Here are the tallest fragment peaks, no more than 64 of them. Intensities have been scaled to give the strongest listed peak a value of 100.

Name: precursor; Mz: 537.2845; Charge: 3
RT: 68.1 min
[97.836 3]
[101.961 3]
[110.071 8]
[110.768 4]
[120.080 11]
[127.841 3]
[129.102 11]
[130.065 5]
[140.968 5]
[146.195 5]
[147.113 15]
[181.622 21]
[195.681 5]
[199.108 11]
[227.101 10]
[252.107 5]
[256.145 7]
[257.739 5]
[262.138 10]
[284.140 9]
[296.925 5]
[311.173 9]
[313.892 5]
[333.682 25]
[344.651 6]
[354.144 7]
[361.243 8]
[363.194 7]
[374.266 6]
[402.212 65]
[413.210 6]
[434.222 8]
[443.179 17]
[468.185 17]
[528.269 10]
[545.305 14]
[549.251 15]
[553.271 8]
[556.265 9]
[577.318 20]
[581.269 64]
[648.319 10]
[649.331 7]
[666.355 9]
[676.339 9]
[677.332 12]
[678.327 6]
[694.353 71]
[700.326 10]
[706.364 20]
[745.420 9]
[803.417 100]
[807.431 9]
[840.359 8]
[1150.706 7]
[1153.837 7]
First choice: TDHNLLIPESELTK (confidence 99%)
Mods: none
Elemental formula: C70H116N18O25
Explained intensity: 65%
Bonds covered: 9 of 13
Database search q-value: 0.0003
Peak assignments: 147.113 is y1, 361.243 is y3, 577.318 is y5, 706.364 is y6, 803.417 is y7, 402.212 is y7++, 354.144 is b3, 468.185 is b4, 581.269 is b5, 694.353 is b6, 807.431 is b7, 129.102 is y1-H2O, 676.339 is b6-H2O, 677.332 is b6-NH3, 553.271 is a5, 666.355 is a6, 199.108 is internal-PE-CO, 227.101 is internal-PE, 252.107 is internal-HN, 443.179 is internal-PESE, 556.265 is internal-PESEL, 110.071 is H immonium

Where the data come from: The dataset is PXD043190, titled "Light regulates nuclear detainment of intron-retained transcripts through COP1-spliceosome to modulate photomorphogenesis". Organism(s): Arabidopsis thaliana. Experimental condition: genotype: DCS2 overexpression (YFP tag); treatment: immunoprecipitation bait DCS2 (YFP tag). Protein digestion was performed with trypsin. Measured on Orbitrap Fusion (HCD).